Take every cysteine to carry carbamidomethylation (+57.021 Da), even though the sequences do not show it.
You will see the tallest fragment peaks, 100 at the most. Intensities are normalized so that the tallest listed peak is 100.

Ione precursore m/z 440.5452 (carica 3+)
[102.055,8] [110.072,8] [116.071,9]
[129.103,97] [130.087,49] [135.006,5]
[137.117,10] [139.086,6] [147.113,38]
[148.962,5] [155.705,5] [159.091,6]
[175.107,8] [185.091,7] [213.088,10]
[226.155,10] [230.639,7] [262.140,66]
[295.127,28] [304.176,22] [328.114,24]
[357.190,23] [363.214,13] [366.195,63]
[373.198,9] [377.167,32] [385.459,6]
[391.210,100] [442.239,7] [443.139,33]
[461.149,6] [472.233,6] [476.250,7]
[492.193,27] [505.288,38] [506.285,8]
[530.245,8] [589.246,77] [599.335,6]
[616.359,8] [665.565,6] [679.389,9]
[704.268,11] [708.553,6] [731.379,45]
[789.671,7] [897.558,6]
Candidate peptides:
#1 RFSPKDPDDDK (almost certain)
Theoretical neutral mass: 1318.6153 Da
Mass error: -1.2 ppm
Matched intensity: 81%
Bonds covered: 8 of 10
Species: Homo sapiens
Measured neutral mass: 1318.614 Da
Fragment assignments:
b3 391.210
y1-H2O 129.103
y5 589.246
y2 262.140
b6²⁺ 366.195
y1-NH3 130.087
b6 731.379
y1 147.113
internal-DPDD 443.139
y3 377.167
y5²⁺ 295.127
y4 492.193
internal-DPD 328.114
b6-H2O²⁺ 357.190
b2 304.176
a3 363.214
y6 704.268
internal-DP 213.088
internal-PK 226.155
b3-H2O 373.198
b5 616.359
internal-SP 185.091
b5-NH3 599.335
b8²⁺ 472.233

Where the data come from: organism=Homo sapiens. Recorded for this sample: material: cultured cells; method: SILAC triplex (light, medium, heavy), Q Exactive HCD DDA; mixed cell types: embryonic stem cells, embryonic stem cell-derived MSC, bone marrow-derived MSC; extract: nuclear protein fraction; fraction: 3. Enzyme used for proteolysis: trypsin. Which fragmentation method? HCD.